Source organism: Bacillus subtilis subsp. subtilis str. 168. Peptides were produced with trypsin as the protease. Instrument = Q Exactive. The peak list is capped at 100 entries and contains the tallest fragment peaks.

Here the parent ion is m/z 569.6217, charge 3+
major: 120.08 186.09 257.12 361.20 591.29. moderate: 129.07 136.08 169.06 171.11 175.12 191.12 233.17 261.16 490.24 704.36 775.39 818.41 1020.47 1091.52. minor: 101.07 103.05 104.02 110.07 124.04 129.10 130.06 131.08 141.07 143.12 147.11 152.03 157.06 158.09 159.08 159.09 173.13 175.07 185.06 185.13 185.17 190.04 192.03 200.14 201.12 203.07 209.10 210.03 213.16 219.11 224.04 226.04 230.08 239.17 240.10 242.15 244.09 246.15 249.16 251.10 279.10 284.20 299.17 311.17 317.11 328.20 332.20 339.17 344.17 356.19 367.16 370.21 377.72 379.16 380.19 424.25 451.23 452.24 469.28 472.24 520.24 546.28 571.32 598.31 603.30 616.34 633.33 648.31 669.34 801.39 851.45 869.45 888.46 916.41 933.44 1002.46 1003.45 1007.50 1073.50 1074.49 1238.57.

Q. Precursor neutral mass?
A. 1705.843 Da [(m/z − 1.00728) × 3].

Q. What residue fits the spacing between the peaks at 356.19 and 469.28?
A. The difference is 113.09, which corresponds to leucine or isoleucine (L/I), residue mass 113.08.

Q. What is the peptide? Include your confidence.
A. GQAVLFASDNLTEWR - 0.99

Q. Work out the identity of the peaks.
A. [(101.07, "Q immonium"), (120.08, "F immonium"), (131.08, "int AS-CO"), (141.07, "int AS-H2O"), (143.12, "int AV-CO"), (158.09, "a2"), (159.08, "int AS"), (159.09, "W immonium"), (169.06, "b2-NH3"), (171.11, "int AV"), (175.07, "int SD-CO"), (175.12, "y1"), (185.06, "int SD-H2O"), (185.17, "int VL-CO"), (186.09, "b2"), (191.12, "int FA-CO"), (203.07, "int SD"), (213.16, "int VL"), (219.11, "int FA"), (230.08, "int DN"), (233.17, "int LF-CO"), (240.10, "b3-NH3"), (257.12, "b3"), (261.16, "int LF"), (284.20, "int AVL"), (299.17, "int QAV"), (317.11, "int SDN"), (328.20, "a4"), (332.20, "int LFA"), (339.17, "b4-NH3"), (344.17, "y2-NH3"), (356.19, "b4"), (361.20, "y2"), (452.24, "b5-NH3"), (469.28, "b5"), (490.24, "y3"), (591.29, "y4"), (616.34, "b6"), (801.39, "y6-NH3"), (818.41, "y6"), (916.41, "y7-NH3"), (933.44, "y7"), (1002.46, "y8-H2O"), (1003.45, "y8-NH3"), (1020.47, "y8"), (1073.50, "y9-H2O"), (1074.49, "y9-NH3"), (1091.52, "y9"), (1238.57, "y10")]

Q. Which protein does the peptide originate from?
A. Sucrose-6-phosphate hydrolase (sacA, P07819), residues 185 to 199.

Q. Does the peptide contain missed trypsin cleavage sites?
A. Missed cleavages: none.

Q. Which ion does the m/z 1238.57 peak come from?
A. m/z 1238.57 represents y10, namely the last 10 residues (FASDNLTEWR), charge 1+.

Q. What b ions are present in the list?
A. b2, b3, b4, b5 and b6.